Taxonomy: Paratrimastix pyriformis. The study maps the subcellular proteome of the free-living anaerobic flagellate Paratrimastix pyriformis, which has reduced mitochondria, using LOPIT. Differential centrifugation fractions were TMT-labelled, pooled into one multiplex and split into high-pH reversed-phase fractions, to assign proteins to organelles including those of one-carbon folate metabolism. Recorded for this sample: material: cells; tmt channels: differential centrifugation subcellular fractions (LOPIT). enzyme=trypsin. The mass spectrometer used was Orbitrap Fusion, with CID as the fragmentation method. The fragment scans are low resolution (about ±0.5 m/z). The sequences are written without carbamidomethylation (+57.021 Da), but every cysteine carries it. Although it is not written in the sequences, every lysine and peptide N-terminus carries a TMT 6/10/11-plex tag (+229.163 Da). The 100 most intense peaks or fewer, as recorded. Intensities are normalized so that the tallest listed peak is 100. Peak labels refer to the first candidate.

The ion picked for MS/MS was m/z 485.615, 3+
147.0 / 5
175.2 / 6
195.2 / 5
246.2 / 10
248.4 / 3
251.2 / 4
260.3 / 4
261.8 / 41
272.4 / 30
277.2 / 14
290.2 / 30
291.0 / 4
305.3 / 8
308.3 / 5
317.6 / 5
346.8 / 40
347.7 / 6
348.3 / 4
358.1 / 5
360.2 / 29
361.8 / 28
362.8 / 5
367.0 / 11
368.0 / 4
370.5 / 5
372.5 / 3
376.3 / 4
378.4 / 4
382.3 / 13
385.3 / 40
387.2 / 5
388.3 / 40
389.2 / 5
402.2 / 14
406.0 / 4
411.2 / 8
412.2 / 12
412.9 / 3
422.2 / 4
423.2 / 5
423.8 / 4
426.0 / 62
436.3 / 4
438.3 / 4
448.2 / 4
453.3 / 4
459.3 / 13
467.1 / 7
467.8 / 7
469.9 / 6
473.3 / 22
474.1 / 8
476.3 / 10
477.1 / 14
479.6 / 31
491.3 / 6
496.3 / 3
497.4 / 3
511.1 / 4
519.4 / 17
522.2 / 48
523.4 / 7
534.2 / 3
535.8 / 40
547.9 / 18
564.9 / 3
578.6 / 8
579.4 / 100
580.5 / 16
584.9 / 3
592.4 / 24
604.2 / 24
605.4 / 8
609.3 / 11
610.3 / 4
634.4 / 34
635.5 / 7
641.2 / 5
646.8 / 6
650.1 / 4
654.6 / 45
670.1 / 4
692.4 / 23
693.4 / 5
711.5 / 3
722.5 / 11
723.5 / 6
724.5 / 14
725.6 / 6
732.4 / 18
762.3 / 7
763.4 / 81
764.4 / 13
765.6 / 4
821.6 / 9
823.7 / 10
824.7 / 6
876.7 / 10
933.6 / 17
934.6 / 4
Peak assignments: y1 at 175.2; y4++ at 261.8; y2 at 272.4; y5++ at 290.2; y6++ at 346.8; a2 at 360.2; b5++ at 382.3; y3 at 385.3; b2 at 388.3; b2 isotope at 389.2; y7-H2O++ at 402.2; y7++ at 411.2; a3 at 459.3; prec-H2O+++ at 479.6; y4 at 522.2; y4 isotope at 523.4; b8++ at 535.8; y5 at 579.4; y5 isotope at 580.5; b9++ at 592.4; b4 at 634.4; b4 isotope at 635.5; y6 at 692.4; y6 isotope at 693.4; b5 at 763.4; b5 isotope at 764.4; y7 at 821.6; b6 at 876.7; b7 at 933.6; b7 isotope at 934.6
Ranked matches: {"SAVFEIGHLPR": "very high"}
Mods: only the fixed ones; Molecular formula: C64[13C]4H108N17[15N]O17; Explained intensity: 57%; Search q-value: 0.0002; From protein: Narbonolide/10-deoxymethynolide synthase PikA1 (PAPYR_8948, A0ABQ8U9J5); Position in protein: 6524-6534; Protein's organism: Paratrimastix pyriformis; Residues whose order the peaks leave open: S1-A2, V3-F4